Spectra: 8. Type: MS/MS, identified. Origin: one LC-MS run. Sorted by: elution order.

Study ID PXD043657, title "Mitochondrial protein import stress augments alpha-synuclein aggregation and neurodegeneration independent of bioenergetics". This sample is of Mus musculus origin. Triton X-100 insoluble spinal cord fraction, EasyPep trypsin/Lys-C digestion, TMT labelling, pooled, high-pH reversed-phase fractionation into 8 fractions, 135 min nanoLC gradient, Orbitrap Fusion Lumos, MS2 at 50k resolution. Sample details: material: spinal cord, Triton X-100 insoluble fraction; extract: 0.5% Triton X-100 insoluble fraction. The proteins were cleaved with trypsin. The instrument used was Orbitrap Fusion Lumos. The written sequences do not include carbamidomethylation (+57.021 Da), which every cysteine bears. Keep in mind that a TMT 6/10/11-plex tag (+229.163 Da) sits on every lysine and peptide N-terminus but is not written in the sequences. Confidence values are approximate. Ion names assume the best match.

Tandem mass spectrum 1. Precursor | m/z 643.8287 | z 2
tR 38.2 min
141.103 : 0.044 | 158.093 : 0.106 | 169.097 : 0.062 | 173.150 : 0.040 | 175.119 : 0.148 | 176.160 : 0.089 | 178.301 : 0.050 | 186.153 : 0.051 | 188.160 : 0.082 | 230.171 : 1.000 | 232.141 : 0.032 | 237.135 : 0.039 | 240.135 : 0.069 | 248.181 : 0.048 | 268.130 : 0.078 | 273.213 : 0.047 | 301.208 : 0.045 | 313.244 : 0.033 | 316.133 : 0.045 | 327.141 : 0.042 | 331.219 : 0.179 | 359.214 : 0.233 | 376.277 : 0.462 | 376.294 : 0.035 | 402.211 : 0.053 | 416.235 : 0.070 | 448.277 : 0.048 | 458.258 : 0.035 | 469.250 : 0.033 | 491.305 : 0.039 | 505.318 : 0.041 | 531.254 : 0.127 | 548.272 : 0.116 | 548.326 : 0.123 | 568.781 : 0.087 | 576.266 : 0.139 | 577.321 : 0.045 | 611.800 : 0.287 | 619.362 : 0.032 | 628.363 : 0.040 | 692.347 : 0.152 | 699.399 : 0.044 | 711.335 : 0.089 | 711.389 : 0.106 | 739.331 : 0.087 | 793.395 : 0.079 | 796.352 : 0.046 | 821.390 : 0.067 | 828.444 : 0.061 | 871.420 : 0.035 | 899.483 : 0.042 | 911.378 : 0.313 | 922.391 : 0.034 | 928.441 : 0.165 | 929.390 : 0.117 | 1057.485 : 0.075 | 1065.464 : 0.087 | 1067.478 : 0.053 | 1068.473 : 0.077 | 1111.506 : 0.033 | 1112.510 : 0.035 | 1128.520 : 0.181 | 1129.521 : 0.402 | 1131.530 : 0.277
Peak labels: 230.171: intact tag, 376.277: y1, 911.378: b6, 359.214: b1, 331.219: a1, 928.441: y6, 576.266: b3, 548.326: y3, 548.272: a3, 711.389: y4, 711.335: a4, 739.331: b4, 416.235: b2, 796.352: b5, 491.305: y2, 871.420: y5
Likeliest peptide: EGCYGDK
Certainty: near certain
Molecular formula: C49[13C]8H89N11[15N]2O18S
Theoretical neutral mass: 1285.6378 Da
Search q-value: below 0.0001

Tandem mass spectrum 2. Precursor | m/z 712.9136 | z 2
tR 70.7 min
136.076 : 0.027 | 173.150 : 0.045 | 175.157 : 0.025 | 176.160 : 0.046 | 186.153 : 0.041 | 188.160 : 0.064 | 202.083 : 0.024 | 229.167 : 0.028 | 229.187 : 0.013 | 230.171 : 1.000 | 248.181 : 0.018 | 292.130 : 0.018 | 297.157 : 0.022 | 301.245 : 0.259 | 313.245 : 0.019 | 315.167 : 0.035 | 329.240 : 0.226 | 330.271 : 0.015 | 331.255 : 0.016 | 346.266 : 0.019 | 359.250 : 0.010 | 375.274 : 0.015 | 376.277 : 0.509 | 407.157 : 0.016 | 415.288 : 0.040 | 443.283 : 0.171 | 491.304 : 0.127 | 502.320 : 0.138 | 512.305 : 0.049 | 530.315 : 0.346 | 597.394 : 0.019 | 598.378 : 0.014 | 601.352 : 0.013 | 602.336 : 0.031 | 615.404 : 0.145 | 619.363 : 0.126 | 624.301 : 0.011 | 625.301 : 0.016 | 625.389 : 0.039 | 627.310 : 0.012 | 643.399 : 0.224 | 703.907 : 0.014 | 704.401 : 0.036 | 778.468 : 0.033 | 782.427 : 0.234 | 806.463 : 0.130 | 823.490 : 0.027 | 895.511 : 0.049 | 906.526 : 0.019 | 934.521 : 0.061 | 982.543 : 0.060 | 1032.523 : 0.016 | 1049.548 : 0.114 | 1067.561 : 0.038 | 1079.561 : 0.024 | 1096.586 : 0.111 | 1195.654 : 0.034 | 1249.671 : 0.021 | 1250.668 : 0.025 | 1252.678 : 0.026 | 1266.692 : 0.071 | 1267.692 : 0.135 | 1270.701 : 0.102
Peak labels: 230.171: intact tag, 376.277: y1, 530.315: b3, 301.245: a1, 782.427: y4, 329.240: b1, 643.399: b4, 443.283: b2, 615.404: a4, 502.320: a3, 806.463: b5, 491.304: y2, 619.363: y3, 1049.548: b7, 1096.586: y7, 934.521: b6, 982.543: y6, 895.511: y5, 512.305: b3-H2O, 415.288: a2, 625.389: b4-H2O, 704.401: parent-NH3²⁺, 315.167: int NSI, 778.468: a5, 602.336: y3-NH3, 136.076: immonium Y, 202.083: int NS, 1079.561: y7-NH3, 297.157: int NSI-H2O, 906.526: a6, 292.130: int YQ, 1032.523: b7-NH3, 407.157: int YQD, 703.907: parent-H2O²⁺, 601.352: y3-H2O, 359.250: y1-NH3
Likeliest peptide: VNSIYQDK
Certainty: near certain
Molecular formula: C58[13C]8H107N13[15N]2O19
Theoretical neutral mass: 1423.8077 Da
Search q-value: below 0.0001

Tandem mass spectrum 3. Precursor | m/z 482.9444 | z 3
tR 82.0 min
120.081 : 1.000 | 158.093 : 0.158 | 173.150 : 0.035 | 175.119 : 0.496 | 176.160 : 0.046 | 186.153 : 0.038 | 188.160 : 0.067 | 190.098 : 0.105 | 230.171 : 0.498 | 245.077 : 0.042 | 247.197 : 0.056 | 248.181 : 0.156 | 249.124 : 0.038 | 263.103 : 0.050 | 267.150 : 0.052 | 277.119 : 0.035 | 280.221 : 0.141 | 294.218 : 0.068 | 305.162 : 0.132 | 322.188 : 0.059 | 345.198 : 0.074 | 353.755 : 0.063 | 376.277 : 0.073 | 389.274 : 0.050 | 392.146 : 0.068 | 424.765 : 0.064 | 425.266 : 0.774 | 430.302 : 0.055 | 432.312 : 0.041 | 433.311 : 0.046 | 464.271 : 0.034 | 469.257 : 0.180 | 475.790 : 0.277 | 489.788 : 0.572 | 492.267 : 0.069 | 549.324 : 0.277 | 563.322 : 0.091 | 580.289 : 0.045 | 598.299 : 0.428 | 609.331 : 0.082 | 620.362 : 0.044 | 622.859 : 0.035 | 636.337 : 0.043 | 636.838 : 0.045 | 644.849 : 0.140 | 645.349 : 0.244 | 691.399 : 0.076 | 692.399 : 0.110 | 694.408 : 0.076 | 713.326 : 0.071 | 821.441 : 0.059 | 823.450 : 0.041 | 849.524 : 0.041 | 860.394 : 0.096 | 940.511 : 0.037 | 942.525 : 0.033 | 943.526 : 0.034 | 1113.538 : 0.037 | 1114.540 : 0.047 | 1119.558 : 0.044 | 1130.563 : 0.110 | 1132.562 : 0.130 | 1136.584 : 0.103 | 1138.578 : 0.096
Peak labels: 120.081: immonium F, 425.266: b3²⁺, 489.788: b4²⁺, 230.171: intact tag, 175.119: y1, 598.299: y4, 469.257: y3, 158.093: y1-NH3, 305.162: y2-NH3, 860.394: y6, 563.322: b5²⁺, 713.326: y5, 392.146: int FDE, 294.218: b1²⁺, 322.188: y2, 263.103: int FD, 580.289: y4-H2O, 245.077: int DE, 849.524: b3, 249.124: int EF-CO, 277.119: int EF
Likeliest peptide: KFDEFFR
Certainty: near certain
Molecular formula: C64[13C]8H105N13[15N]2O16
Theoretical neutral mass: 1445.8073 Da
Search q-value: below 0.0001

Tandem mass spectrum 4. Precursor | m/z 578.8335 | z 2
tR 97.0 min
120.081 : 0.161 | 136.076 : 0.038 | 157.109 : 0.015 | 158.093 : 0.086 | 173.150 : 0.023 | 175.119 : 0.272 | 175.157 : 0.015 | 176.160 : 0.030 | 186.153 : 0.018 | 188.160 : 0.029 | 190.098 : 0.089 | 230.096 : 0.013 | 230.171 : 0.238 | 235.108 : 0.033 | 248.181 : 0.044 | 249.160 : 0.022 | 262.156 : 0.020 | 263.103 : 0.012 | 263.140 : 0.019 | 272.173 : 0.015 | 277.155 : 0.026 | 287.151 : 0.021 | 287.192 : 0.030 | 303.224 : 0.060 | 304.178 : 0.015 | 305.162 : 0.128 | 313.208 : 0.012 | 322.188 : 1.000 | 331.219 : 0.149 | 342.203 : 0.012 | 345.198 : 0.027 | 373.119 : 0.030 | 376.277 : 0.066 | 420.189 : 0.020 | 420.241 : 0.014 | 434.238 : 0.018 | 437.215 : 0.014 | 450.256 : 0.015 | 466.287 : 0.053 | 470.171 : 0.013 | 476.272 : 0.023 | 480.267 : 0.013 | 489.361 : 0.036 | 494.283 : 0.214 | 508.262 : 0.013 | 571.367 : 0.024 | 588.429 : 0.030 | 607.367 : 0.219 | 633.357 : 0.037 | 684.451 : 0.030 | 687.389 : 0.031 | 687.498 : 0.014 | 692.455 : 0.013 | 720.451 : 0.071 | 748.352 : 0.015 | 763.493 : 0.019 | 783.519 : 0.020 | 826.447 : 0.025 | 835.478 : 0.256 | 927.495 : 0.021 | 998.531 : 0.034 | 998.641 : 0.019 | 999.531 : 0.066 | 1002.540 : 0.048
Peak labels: 322.188: y2, 175.119: y1, 835.478: b5, 230.171: intact tag, 607.367: b3, 494.283: b2, 120.081: immonium F, 331.219: b1, 305.162: y2-NH3, 158.093: y1-NH3, 720.451: b4, 303.224: a1, 466.287: a2, 136.076: immonium Y, 235.108: int DF-CO, 277.155: int YL, 826.447: y6, 476.272: b2-H2O, 249.160: int YL-CO, 420.189: y3-NH3, 157.109: y1-H2O, 304.178: y2-H2O, 437.215: y3, 692.455: a4, 263.103: int DF, 342.203: int LLD
Likeliest peptide: TYLLDFR
Certainty: near certain
Molecular formula: C52[13C]4H86N11[15N]O14
Theoretical neutral mass: 1155.6491 Da
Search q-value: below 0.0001

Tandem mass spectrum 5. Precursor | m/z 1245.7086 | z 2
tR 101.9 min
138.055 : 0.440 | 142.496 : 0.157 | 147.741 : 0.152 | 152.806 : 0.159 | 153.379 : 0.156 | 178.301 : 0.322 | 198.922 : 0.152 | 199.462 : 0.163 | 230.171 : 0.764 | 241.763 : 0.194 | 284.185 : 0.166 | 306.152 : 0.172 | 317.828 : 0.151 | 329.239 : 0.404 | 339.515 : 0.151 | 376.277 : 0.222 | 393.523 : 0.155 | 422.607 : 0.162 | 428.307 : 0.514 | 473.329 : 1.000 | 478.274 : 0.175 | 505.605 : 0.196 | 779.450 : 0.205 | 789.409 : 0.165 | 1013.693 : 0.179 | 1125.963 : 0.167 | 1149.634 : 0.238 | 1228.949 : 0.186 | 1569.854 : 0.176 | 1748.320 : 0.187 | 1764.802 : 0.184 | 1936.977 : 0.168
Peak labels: 473.329: y2, 230.171: intact tag, 428.307: b2, 329.239: b1, 1149.634: b9, 376.277: y1, 779.450: b5, 789.409: b12²⁺
Likeliest peptide: VVYSTLAGEQYHEVLVPK
Certainty: very likely
Molecular formula: C110[13C]8H186N24[15N]2O32
Theoretical neutral mass: 2489.3936 Da
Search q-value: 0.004

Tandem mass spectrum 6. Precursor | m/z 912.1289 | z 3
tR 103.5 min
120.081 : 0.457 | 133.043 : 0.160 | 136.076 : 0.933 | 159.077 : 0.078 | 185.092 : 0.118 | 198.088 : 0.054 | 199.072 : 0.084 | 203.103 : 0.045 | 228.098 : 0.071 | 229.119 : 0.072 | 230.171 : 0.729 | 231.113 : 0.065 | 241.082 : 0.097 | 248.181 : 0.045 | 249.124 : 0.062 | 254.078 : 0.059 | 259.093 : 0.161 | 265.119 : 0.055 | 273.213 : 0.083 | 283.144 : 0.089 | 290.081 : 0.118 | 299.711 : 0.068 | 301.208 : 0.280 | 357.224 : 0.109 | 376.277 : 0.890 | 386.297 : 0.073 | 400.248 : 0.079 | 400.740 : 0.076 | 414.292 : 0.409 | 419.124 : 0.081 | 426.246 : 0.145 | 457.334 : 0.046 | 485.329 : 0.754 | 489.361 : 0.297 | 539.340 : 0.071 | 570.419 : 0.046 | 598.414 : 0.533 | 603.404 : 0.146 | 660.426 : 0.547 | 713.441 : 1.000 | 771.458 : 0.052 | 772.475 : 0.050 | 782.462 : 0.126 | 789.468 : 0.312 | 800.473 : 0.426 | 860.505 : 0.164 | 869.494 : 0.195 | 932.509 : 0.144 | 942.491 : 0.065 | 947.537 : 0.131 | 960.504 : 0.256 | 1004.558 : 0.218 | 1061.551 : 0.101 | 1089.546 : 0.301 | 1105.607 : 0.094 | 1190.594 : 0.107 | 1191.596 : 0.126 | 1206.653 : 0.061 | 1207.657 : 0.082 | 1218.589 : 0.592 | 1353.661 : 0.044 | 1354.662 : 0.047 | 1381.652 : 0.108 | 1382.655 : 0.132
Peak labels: 713.441: b5, 136.076: immonium Y, 376.277: y1, 485.329: b3, 230.171: intact tag, 1218.589: b9, 660.426: y4, 598.414: b4, 120.081: immonium F, 800.473: b6, 414.292: b2, 789.468: y5, 1089.546: b8, 489.361: y2, 301.208: b1, 960.504: b7, 1004.558: y8, 860.505: y6, 259.093: int EE, 133.043: immonium C(cam), 603.404: y3, 932.509: a7, 1382.655: b10+i, 947.537: y7, 782.462: b6-H2O, 1191.596: a9+i, 290.081: int CE, 185.092: int TT-H2O, 1381.652: b10, 1190.594: a9, 1061.551: a8, 241.082: int EE-H2O, 1105.607: y9, 273.213: a1, 1207.657: y10+i, 419.124: int CEE, 159.077: int TG, 386.297: a2, 229.119: int LD, 942.491: b7-H2O, 231.113: int FT-H2O, 249.124: int FT, 1206.653: y10, 771.458: y5-H2O, 772.475: a6, 1354.662: a10+i, 457.334: a3, 570.419: a4, 203.103: int TT, 1353.661: a10
Likeliest peptide: ALALDSCEEYFTTGSAEGNIK
Certainty: near certain
Molecular formula: C113[13C]8H190N26[15N]2O41S
Theoretical neutral mass: 2733.3573 Da
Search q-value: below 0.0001

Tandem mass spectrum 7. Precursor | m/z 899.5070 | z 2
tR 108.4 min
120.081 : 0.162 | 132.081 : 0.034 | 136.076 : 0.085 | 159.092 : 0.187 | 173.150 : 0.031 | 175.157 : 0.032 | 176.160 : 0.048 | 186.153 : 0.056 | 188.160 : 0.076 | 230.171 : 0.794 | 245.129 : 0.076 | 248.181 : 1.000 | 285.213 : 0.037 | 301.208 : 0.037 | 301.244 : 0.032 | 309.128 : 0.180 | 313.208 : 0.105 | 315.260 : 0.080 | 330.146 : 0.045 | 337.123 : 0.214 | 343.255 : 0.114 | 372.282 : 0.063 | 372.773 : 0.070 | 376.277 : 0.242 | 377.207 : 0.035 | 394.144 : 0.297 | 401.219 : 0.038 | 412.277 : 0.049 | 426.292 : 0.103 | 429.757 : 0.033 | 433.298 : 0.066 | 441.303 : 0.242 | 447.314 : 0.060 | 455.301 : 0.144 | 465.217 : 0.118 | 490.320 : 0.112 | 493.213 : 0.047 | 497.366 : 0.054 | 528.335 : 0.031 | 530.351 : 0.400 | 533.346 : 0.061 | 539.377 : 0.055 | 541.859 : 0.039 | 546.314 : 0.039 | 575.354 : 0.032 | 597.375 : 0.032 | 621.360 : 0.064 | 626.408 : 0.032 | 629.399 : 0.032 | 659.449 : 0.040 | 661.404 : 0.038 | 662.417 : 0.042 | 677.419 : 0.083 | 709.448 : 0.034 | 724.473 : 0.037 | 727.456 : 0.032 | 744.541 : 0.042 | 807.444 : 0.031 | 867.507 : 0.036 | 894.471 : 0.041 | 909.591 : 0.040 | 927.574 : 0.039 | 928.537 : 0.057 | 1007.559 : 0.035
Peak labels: 230.171: intact tag, 376.277: y1, 159.092: immonium W, 490.320: y3, 426.292: b2-CH4SO, 433.298: y2, 621.360: y4, 539.377: b3-CH4SO, 894.471: y6, 927.574: b7-CH4SO, 867.507: parent-CH4SO²⁺, 1007.559: y7, 377.207: b1, 727.456: b5-CH4SO, 626.408: b4-CH4SO, 807.444: y5
Likeliest peptide: M[Oxidation]ILSTISWMGGK
Certainty: very likely
Molecular formula: C75[13C]8H138N16[15N]2O21S2
Theoretical neutral mass: 1796.9934 Da
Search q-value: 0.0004

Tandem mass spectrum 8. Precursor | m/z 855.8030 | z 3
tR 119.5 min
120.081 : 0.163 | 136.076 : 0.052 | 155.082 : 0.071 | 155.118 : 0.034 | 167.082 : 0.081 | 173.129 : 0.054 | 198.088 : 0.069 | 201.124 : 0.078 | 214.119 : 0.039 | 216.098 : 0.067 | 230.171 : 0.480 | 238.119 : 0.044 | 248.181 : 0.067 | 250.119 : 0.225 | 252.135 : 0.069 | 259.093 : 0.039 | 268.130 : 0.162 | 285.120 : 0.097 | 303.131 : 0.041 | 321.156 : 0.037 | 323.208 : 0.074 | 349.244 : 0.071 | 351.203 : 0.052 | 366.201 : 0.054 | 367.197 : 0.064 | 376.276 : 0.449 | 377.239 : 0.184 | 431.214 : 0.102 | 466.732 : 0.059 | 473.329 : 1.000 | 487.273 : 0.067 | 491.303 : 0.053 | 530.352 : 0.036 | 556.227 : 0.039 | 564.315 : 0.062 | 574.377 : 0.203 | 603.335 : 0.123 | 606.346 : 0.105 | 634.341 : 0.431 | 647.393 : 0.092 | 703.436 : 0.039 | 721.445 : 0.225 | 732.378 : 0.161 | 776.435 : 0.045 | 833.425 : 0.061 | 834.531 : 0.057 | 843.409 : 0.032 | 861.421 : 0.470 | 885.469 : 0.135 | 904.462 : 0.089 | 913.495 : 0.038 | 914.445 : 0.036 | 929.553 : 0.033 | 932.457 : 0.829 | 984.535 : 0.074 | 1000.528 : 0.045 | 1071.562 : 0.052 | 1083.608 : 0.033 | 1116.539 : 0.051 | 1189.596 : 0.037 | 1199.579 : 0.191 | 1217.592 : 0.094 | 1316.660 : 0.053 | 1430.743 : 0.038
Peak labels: 473.329: y2, 932.457: b6, 230.171: intact tag, 861.421: b5, 376.276: y1, 721.445: y4, 574.377: y3, 1199.579: b9-H2O, 377.239: b1, 120.081: immonium F, 732.378: b4, 603.335: b3, 285.120: int SQS-H2O, 1217.592: b9, 904.462: a6, 201.124: int TV, 349.244: a1, 198.088: int SQ-H2O, 216.098: int SQ, 833.425: a5, 834.531: y5, 173.129: int TV-CO, 1316.660: b10, 1116.539: b8, 303.131: int SQS, 703.436: y4-H2O, 556.227: int PEEEA, 259.093: int EE, 1189.596: a9, 914.445: b6-H2O, 843.409: b5-H2O
Likeliest peptide: FPEEEAPSTVLSQSLFTPK
Certainty: near certain
Molecular formula: C112[13C]8H187N23[15N]2O36
Theoretical neutral mass: 2564.3780 Da
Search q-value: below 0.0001